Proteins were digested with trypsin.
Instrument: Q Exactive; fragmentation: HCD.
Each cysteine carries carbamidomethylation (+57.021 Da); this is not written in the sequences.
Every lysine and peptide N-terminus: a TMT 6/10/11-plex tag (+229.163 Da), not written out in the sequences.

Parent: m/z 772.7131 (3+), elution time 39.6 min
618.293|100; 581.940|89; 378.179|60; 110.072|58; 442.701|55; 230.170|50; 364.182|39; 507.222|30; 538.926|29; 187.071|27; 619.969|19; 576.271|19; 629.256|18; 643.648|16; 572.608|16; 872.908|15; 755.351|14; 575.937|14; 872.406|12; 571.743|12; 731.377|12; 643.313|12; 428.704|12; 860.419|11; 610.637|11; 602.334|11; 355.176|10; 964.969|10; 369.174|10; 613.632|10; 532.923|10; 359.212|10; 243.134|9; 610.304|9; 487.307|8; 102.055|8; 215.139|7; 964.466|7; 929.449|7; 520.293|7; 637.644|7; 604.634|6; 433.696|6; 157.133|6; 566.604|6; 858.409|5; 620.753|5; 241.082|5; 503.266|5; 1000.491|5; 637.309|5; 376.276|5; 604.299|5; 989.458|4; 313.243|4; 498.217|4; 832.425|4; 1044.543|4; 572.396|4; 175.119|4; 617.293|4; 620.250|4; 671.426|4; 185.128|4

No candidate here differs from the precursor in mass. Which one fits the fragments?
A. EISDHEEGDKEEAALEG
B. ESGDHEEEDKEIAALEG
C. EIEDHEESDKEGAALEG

Candidate B. Matched ions (b and y): 2 for A, 11 for B and 3 for C.

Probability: 99%
Peaks accounted for: {"359.212": "b1", "503.266": "b3", "618.293": "b4", "755.351": "b5", "378.179": "b5^2", "442.701": "b6^2", "507.222": "b7^2", "571.743": "b8^2", "629.256": "b9^2", "872.406": "b11^2", "964.466": "b13^2", "187.071": "y2-18", "369.174": "b5-18^2", "433.696": "b6-18^2", "498.217": "b7-18^2", "620.250": "b9-18^2", "157.133": "internal IA-28", "185.128": "internal IA", "215.139": "internal EI-28", "243.134": "internal EI", "487.307": "internal KE", "602.334": "internal EDK", "671.426": "internal KEIA", "731.377": "internal EEDK", "102.055": "E immonium", "110.072": "H immonium", "230.170": "cleaved tag", "620.753": "b9-18^2 M+1", "872.908": "b11^2 M+1", "964.969": "b13^2 M+1"}